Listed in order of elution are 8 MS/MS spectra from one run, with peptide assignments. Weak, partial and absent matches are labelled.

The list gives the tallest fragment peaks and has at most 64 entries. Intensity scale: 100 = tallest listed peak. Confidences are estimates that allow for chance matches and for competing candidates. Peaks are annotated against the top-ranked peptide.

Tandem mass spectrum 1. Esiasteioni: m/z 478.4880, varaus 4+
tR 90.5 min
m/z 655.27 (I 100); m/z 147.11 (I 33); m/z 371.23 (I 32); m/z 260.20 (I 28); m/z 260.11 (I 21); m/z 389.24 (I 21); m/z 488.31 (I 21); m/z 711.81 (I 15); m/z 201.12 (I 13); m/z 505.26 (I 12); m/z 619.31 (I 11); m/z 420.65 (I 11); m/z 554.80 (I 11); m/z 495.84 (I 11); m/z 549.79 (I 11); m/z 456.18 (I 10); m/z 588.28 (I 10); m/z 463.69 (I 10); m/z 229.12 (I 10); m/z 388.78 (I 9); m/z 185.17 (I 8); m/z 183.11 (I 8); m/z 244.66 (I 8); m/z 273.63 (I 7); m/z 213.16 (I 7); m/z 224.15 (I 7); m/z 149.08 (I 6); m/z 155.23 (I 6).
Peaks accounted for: 147.11 y1, 260.20 y2, 488.31 y4, 244.66 y4 2+
Suggested sequence: M(ox)QQQLDEYQELLDIK as its M+1 isotope
Match probability: 60%

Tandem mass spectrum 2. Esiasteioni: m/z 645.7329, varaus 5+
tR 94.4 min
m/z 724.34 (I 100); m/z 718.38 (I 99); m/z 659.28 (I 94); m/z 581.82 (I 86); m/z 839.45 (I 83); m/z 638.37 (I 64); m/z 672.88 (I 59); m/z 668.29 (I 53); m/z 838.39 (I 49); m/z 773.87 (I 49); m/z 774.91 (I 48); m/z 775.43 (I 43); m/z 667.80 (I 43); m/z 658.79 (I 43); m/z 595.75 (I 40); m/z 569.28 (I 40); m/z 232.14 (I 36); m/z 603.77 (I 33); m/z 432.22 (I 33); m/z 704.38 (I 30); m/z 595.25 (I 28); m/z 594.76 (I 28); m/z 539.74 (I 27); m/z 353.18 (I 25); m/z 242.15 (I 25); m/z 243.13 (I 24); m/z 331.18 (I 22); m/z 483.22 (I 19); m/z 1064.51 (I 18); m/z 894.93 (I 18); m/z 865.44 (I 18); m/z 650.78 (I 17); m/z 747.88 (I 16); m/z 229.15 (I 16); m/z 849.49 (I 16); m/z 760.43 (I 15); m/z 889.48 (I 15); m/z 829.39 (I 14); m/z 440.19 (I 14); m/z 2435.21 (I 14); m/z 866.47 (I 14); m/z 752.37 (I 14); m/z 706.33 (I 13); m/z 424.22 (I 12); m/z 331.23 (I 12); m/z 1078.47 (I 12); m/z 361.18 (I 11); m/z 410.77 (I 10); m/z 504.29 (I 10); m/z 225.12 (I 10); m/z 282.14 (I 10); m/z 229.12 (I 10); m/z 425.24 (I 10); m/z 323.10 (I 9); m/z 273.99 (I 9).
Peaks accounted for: 232.14 y2, 361.18 y3, 432.22 y4, 569.28 y5, 706.33 y6, 1078.47 y9, 539.74 y9 2+, 603.77 y10 2+, 667.80 y11 2+, 724.34 y12 2+, 483.22 y12 3+, 773.87 y13 2+, 838.39 y14 2+, 894.93 y15 2+, 849.49 b7, 425.24 b7 2+, 581.82 b10 2+, 638.37 b11 2+, 718.38 b12 2+, 774.91 b13 2+, 839.45 b14 2+, 594.76 y10-H2O 2+, 595.25 y10-NH3 2+, 658.79 y11-H2O 2+, 659.28 y11-NH3 2+, 829.39 y14-H2O 2+, 225.12 internal-LE-H2O, 229.12 internal-EV, 242.15 internal-LQ, 243.13 internal-LE, 595.75 y10-NH3 2+ M+1, 668.29 y11 2+ M+1
Suggested sequence: KLEEVLHLAELC(cam)IEVLQQNEEHHAEGR as its M+1 isotope
Match probability: 99%
Theoretical neutral mass: 3222.6092 Da
Explained intensity: 75%
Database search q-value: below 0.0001
Source protein: Calcium-dependent secretion activator 2 (Cadps2, Q8BYR5)
Position in protein: 837-863

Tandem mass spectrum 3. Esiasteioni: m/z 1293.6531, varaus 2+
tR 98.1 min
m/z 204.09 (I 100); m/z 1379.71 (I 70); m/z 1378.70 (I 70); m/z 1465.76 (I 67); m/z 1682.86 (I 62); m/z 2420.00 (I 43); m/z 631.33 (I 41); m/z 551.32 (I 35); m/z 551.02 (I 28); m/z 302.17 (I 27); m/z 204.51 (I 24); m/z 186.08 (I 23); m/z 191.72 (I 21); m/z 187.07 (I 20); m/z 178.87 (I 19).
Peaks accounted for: 551.32 y5, 1378.70 y13, 1465.76 y14, 302.17 b3, 631.33 b6, 1379.71 y13 M+1
Suggested sequence: TSLLSELC(cam)SESPENVVSTTGFSIK as its M+1 isotope
Match probability: 45%
Other candidates: TSLLSELC(cam)SESPEN(deam)VVSTTGFSIK (15%)
The 1 Da shift has two readings: isotope or deamidation.

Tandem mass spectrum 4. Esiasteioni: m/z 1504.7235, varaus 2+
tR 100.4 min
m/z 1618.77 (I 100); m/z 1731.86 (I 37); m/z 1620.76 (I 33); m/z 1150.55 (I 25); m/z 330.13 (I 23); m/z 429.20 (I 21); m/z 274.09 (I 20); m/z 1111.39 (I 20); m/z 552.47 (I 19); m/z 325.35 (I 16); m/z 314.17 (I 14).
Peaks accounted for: 1150.55 y11, 1618.77 y15, 1731.86 y16, 330.13 b3, 429.20 b4, 314.17 internal-VDV
Suggested sequence: DVDVQIDQEAYLPEEIAGGVEIYNGDR as its M+1 isotope
Match probability: 55%

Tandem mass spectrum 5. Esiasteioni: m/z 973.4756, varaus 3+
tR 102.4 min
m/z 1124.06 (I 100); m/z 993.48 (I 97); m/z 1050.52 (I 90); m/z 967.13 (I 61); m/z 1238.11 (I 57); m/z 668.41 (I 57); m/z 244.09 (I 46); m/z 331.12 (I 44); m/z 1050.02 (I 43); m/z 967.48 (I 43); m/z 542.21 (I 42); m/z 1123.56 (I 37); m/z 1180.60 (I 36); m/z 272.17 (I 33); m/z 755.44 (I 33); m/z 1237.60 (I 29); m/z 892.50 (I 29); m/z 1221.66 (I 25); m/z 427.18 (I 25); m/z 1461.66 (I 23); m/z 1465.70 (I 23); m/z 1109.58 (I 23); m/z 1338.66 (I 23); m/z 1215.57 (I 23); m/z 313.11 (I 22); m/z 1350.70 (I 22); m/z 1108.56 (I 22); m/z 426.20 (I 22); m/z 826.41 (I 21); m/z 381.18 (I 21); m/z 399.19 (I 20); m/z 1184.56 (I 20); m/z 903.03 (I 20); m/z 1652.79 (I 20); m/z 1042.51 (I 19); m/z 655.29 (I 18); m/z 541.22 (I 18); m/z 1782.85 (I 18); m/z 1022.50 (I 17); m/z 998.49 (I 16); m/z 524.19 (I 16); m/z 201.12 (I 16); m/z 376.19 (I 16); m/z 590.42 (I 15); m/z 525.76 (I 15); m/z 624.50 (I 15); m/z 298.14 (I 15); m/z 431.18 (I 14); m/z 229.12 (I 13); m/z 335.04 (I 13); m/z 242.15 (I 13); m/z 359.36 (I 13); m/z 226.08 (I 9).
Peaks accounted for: 272.17 y2, 668.41 y6, 755.44 y7, 892.50 y8, 1108.56 y10, 1221.66 y11, 1350.70 y12, 826.41 y15 2+, 993.48 y18 2+, 1050.02 y19 2+, 1123.56 y20 2+, 1237.60 y22 2+, 244.09 b2, 331.12 b3, 226.08 b2-H2O, 313.11 b3-H2O, 426.20 b4-H2O, 427.18 b4-NH3, 541.22 b5-H2O, 542.21 b5-NH3, 655.29 b6-NH3, 967.13 precursor-H2O 3+, 201.12 internal-SI, 229.12 internal-ID, 376.19 internal-DLF, 1050.52 y19 2+ M+1, 1124.06 y20 2+ M+1, 1238.11 y22 2+ M+1
Suggested sequence: QDSIDLFLGNYSVDELESHSPLSVPR as its M+1 isotope
Match probability: 55%
Other candidates: QDSIDLFLGN(deam)YSVDELESHSPLSVPR (5%)
The 1 Da shift has two readings: isotope or deamidation.

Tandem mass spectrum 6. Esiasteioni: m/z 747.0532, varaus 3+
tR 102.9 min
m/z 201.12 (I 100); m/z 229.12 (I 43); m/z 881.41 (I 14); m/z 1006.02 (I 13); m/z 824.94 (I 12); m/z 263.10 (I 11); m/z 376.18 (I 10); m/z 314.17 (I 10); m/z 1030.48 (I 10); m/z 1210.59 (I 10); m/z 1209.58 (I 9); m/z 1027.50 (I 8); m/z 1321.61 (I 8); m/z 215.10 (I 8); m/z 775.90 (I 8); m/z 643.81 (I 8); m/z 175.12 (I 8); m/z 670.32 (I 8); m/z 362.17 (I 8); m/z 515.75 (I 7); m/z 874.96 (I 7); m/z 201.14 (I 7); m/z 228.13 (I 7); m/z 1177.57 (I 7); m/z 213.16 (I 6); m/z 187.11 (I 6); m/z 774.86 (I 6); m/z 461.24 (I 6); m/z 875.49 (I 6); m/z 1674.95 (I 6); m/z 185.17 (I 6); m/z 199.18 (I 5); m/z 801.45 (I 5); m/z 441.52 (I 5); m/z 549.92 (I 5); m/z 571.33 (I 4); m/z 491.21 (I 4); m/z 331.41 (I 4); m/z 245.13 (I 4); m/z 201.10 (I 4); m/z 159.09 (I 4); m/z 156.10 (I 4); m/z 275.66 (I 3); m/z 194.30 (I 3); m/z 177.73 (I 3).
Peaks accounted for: 670.32 y5, 881.41 y7, 1209.58 y10, 775.90 y13 2+, 874.96 y15 2+, 1006.02 y17 2+, 229.12 b2, 376.18 b3, 491.21 b4, 1321.61 y11-NH3, 201.12 a2, 185.17 internal-VI-CO, 187.11 internal-DV-CO, 213.16 internal-VI, 215.10 internal-DV, 263.10 internal-FD, 314.17 internal-DVV, 362.17 internal-FDV, 461.24 internal-FDVV, 1210.59 y10 M+1
Suggested sequence: DLFDVVIVQ(deam)AEKPNFFNDK
Match probability: 65%
Other candidates: DLFDVVIVQAEKPNFFNDK as its M+1 isotope (10%)
The 1 Da shift has two readings: isotope or deamidation.

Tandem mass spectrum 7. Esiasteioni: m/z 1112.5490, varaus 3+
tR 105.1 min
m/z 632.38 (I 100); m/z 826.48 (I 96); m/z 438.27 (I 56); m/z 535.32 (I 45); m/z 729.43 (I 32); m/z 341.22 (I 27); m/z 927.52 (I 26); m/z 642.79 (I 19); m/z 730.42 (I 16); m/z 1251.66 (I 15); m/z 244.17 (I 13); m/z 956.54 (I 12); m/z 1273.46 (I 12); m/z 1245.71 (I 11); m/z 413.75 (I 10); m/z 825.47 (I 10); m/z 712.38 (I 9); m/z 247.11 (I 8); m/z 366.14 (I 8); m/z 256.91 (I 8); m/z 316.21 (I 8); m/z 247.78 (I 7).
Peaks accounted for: 244.17 y2, 341.22 y3, 438.27 y4, 535.32 y5, 632.38 y6, 729.43 y7, 826.48 y8, 413.75 y8 2+, 927.52 y9, 247.11 b2, 956.54 b9-H2O
Suggested sequence: VM(ox)TTLSVLLGVDLGSMDEEEEAATPPPPPPPK as its M+2 isotope
Match probability: 70%
Other candidates: VMTTLSVLLGVDLGSM(ox)DEEEEAATPPPPPPPK as its M+2 isotope (20%)
The fragments leave the site open.
Source protein: Stress-induced-phosphoprotein 1 (Stip1, Q60864)
Position in protein: 175-206

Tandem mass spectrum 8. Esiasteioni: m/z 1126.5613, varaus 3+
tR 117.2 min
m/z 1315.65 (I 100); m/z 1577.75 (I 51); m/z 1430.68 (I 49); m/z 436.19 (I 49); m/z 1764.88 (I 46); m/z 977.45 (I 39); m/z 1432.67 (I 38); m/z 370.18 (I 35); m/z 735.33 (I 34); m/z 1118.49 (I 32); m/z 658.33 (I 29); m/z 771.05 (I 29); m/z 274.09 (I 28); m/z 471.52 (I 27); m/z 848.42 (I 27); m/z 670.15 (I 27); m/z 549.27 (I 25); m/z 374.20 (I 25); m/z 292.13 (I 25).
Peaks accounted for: 436.19 y3, 549.27 y4, 735.33 y6, 848.42 y7, 977.45 y8, 1315.65 y11, 658.33 y11 2+, 1430.68 y12, 1577.75 y13, 292.13 internal-YGA, 374.20 internal-PLY
Suggested sequence: GYVPLYVNATAGTTVYGAFDPIQEIADIC(cam)EK as its M+2 isotope
Match probability: 80%
Other candidates: GYVPLYVN(deam)ATAGTTVYGAFDPIQEIADIC(cam)EK as its M+1 isotope (10%)
The 1 Da shift has two readings: isotope or deamidation.
Source protein: Glutamate decarboxylase 1 (Gad1, P48318)
Position in protein: 334-364

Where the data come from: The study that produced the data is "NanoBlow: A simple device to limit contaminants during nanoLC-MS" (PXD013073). This sample is of Mus musculus origin. Experimental condition: material: brain tryptic digest; dose: 100 ng peptide injected. Enzymatic digestion was performed using trypsin. Fragmentation: HCD; instrument: Q Exactive.